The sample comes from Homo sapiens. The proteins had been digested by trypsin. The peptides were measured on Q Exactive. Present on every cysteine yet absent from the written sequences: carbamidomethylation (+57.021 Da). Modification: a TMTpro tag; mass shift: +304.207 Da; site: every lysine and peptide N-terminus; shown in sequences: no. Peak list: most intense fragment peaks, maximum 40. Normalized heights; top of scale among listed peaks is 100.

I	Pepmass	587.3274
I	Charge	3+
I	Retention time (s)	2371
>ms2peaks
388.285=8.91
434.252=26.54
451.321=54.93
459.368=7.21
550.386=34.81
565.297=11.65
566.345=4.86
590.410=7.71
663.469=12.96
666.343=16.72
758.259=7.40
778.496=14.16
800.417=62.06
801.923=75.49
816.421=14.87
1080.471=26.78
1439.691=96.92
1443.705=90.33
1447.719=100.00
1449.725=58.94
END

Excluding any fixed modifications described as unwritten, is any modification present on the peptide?
Negative.

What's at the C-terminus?
Lysine, i.e. K.

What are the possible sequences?
EMTCRDIVK
Match confidence: near certain

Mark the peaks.
451.321: y(1) | 550.386: y(2) | 663.469: y(3) | 778.496: y(4) | 434.252: b(1) | 565.297: b(2) | 666.343: b(3) | 1080.471: b(6)-17

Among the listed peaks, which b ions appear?
b1, b2 and b3.